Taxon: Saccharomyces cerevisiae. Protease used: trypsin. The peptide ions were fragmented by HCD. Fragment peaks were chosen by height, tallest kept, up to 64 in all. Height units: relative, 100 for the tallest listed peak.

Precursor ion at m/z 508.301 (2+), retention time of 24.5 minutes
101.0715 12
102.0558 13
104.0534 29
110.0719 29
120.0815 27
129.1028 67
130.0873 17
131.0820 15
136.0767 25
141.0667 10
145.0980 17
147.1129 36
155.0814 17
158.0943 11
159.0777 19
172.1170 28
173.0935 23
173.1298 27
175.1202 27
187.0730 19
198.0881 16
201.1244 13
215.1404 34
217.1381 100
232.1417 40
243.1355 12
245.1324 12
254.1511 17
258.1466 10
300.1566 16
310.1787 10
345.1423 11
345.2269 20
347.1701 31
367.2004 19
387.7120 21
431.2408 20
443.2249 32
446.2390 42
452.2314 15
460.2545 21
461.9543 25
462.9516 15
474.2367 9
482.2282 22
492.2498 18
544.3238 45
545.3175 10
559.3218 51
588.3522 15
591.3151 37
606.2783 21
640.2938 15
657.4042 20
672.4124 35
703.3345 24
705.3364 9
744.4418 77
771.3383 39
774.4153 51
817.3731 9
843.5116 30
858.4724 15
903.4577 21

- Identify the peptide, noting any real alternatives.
  ATVSIIQQR (99%)

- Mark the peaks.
  immonium Q (101.0715) | a2 (145.0980) | b2-H2O (155.0814) | y1-NH3 (158.0943) | b2 (173.0935) | y1 (175.1202) | b3-H2O (254.1511) | y3 (431.2408) | y4 (544.3238) | y5 (657.4042) | y6 (744.4418) | y7 (843.5116)
Probable second peptide in the scan: KTFDVINPSNEEK, charge 3, m/z 507.59; its peaks: y1 (147.1129) | b4 (492.2498) | b5 (591.3151) | y5 (606.2783) | y6 (703.3345) | y7 (817.3731)